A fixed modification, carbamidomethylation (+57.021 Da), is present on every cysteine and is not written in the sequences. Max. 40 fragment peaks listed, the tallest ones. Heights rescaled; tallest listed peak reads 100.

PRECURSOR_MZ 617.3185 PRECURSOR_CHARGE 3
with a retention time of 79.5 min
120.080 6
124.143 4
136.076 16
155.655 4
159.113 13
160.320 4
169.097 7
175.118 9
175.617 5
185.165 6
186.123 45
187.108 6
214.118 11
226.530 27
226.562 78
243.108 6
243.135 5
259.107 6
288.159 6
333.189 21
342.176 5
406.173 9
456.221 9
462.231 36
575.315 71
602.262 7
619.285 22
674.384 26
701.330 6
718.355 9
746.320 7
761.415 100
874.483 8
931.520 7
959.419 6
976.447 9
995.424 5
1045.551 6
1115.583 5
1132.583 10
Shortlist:
* NVQNYVSNGLSVIESAR | high, 99%
Mods: none
Molecular formula: C78H128N24O28
Backbone bonds with an ion: 14 of 16
Order not shown by the fragments: N1-V2, S15-A16
Ion assignments:
136.076	imm(Y)
159.113	internal VS-CO
169.097	internal VS-H2O
175.118	y1
186.123	a2
187.108	internal VS
214.118	b2
243.108	internal QN
243.135	internal IE
288.159	y5++
333.189	y3
342.176	b3
406.173	internal QNY
456.221	b4
462.231	y4
575.315	y5
602.262	b5-NH3
619.285	b5
674.384	y6
701.330	b6-NH3
718.355	b6
761.415	y7
874.483	y8
931.520	y9
959.419	b9-NH3
976.447	b9
1045.551	y10
1115.583	y11-NH3
1132.583	y11

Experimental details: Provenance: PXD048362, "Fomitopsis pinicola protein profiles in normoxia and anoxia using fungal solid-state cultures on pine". The biological source of the sample is Fomitopsis pinicola. The sample was digested using trypsin. The mass spectrometer was Orbitrap Exploris 480.